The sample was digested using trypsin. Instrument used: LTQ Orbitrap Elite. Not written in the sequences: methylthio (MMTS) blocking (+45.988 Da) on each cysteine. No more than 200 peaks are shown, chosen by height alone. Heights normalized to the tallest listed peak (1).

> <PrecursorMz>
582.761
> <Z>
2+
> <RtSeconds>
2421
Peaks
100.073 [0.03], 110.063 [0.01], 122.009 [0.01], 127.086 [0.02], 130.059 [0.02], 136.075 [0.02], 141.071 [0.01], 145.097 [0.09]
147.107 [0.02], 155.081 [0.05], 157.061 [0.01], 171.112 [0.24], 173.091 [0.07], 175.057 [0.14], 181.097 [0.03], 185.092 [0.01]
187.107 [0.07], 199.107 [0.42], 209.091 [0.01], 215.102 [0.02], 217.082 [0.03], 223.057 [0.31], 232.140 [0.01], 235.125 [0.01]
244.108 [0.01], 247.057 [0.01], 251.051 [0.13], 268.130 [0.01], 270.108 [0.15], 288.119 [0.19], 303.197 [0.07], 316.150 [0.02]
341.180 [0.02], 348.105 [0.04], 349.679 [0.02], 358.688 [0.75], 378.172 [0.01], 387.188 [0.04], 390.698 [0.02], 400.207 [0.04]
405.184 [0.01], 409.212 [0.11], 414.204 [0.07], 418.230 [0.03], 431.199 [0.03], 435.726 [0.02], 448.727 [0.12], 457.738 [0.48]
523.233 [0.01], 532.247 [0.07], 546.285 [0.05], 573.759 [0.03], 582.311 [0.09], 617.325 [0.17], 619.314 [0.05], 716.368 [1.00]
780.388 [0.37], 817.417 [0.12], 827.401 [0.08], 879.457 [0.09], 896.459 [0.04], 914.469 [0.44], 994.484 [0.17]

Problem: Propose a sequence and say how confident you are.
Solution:
  TCPTPSTQAGR (confidence 99%)

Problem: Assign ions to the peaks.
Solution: 171.112 PT-CO internal, 181.097 PT-H2O internal, 185.092 PS internal, 199.107 PT internal, 223.057 a2, 232.140 y2, 247.057 CP internal, 251.051 b2, 348.105 b3, 349.679 y7-H2O++, 358.688 y7++, 387.188 TPST internal, 400.207 y8-H2O++, 409.212 y8++, 457.738 y9++, 523.233 y10-H2O++, 573.759 prec-H2O++, 619.314 y6, 716.368 y7, 817.417 y8, 896.459 y9-H2O, 914.469 y9

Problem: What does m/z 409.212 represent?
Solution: mz=409.212; ion=y8++; description=the last 8 residues (TPSTQAGR), charge 2+